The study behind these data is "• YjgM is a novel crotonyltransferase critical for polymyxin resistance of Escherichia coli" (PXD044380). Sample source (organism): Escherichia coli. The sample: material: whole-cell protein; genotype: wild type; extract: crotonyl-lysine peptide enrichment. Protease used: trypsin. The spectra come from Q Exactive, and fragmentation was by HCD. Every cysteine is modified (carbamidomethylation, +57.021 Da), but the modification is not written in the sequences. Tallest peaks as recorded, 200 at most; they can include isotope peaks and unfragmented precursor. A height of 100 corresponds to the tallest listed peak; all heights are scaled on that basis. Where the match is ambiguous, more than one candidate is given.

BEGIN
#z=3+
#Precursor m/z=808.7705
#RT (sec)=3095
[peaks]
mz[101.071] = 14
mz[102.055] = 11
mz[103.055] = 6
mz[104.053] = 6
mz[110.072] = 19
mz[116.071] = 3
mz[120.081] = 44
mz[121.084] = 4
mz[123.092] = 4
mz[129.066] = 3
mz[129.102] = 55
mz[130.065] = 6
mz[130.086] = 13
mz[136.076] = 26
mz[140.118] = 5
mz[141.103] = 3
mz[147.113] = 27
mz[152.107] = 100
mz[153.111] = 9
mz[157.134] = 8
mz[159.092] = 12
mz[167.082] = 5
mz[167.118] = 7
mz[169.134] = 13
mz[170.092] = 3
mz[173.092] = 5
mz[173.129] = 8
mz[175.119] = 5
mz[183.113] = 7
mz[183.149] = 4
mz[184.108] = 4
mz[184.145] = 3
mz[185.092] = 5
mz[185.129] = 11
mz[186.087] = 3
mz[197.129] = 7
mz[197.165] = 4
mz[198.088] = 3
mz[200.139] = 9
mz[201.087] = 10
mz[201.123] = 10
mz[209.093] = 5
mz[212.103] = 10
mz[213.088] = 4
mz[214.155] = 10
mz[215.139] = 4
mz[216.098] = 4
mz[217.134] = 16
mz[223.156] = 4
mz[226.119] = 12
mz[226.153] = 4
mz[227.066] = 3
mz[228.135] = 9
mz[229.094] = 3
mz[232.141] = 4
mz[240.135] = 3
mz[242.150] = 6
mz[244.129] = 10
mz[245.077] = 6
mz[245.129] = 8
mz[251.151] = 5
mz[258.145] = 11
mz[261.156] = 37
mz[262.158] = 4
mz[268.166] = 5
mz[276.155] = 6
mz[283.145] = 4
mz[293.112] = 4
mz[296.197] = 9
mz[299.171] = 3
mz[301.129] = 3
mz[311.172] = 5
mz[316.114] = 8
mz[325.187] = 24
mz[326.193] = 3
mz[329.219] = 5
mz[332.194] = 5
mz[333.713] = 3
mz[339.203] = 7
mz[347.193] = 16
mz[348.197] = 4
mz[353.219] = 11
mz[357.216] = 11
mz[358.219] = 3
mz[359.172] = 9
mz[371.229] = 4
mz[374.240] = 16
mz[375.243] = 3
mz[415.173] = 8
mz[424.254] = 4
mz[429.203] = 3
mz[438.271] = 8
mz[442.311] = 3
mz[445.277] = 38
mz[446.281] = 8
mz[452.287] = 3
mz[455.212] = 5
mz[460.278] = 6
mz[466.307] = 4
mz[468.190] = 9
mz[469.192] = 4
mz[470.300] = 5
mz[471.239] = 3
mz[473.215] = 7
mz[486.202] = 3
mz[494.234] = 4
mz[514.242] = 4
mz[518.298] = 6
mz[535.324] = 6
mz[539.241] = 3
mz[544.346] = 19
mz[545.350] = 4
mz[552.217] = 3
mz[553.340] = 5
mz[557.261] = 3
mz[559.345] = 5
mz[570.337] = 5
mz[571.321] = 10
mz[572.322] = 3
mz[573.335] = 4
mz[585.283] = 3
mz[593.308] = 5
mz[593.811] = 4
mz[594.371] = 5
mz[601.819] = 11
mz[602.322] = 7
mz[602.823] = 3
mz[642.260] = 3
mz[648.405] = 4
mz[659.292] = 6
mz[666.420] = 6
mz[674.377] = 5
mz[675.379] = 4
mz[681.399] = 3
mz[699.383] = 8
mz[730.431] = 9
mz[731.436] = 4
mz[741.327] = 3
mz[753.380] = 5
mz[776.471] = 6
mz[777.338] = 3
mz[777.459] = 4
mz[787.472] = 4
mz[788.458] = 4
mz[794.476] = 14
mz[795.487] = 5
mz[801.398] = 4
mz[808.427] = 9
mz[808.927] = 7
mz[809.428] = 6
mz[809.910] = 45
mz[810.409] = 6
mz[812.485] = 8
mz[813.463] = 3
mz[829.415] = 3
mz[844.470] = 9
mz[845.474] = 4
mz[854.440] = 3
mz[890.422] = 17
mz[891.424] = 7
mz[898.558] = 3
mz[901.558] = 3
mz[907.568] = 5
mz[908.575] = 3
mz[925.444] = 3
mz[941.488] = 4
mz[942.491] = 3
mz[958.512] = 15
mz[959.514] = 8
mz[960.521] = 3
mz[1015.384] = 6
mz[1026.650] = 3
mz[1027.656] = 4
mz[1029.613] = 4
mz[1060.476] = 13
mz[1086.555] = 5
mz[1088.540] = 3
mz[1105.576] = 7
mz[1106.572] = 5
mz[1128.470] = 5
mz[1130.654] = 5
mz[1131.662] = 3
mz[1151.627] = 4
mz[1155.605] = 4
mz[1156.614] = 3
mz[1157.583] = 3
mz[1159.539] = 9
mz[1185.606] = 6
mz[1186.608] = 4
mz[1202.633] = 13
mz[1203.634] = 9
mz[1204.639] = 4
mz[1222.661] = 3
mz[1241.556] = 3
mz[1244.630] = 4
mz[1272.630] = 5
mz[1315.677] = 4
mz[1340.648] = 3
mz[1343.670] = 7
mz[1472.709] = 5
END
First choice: ISLGVK(cr)QLAEDPFNNWVALNK
Chance of being right: 99%
Also possible: n/a
Molecular formula: C112H174N28O32 | Theoretical neutral mass: 2423.2849 Da | Share of listed intensity explained: 42% | Backbone bonds with an ion: 16 of 20 | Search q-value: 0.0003 | Protein match: Small ribosomal subunit protein bS1 (rpsA, P0AG69) | Location: 429-449 | Organism: Escherichia coli | Precursor neutral mass: 2423.290 Da | Order taken from the database: I1-S2, L3-G4, A9-D11
Ions assigned: 101.071 is immonium Q | 102.055 is immonium E | 120.081 is immonium F | 121.084 is immonium F M+1 | 129.102 is y1-H2O | 130.086 is y1-NH3 | 147.113 is y1 | 159.092 is immonium W | 173.129 is a2 | 183.113 is b2-H2O | 201.123 is b2 | 240.135 is int(SLG-H2O) | 244.129 is y2-NH3 | 258.145 is int(SLG) | 261.156 is y2 | 262.158 is y2 M+1 | 296.197 is b3-H2O | 299.171 is int(ALN) | 316.114 is int(AED) | 333.713 is b6 2+ | 353.219 is b4-H2O | 357.216 is y3-NH3 | 358.219 is y3-NH3 M+1 | 359.172 is int(PFN) | 371.229 is b4 | 374.240 is y3 | 375.243 is y3 M+1 | 415.173 is int(NNW) | 424.254 is int(VK(cr)Q) | 438.271 is int(K(cr)QL) | 445.277 is y4 | 446.281 is y4 M+1 | 452.287 is b5-H2O | 470.300 is b5 | 471.239 is int(NWVA) | 473.215 is int(PFNN) | 514.242 is int(NNWV) | 544.346 is y5 | 545.350 is y5 M+1 | 593.308 is y10-NH3 2+ | 593.811 is y10-NH3 2+ M+1 | 601.819 is y10 2+ | 602.322 is y10 2+ M+1 | 602.823 is y10 2+ M+2 | 648.405 is b6-H2O | 659.292 is int(PFNNW) | 666.420 is b6 | 730.431 is y6 | 731.436 is y6 M+1 | 776.471 is b7-H2O | 777.459 is b7-NH3 | 794.476 is b7 | 795.487 is b7 M+1 | 844.470 is y7 | 845.474 is y7 M+1 | 907.568 is b8 | 908.575 is b8 M+1 | 941.488 is y8-NH3 | 942.491 is y8-NH3 M+1 | 958.512 is y8 | 959.514 is y8 M+1 | 960.521 is y8 M+2 | 1105.576 is y9 | 1106.572 is y9 M+1 | 1185.606 is y10-NH3 | 1186.608 is y10-NH3 M+1 | 1202.633 is y10 | 1203.634 is y10 M+1 | 1204.639 is y10 M+2 | 1222.661 is b11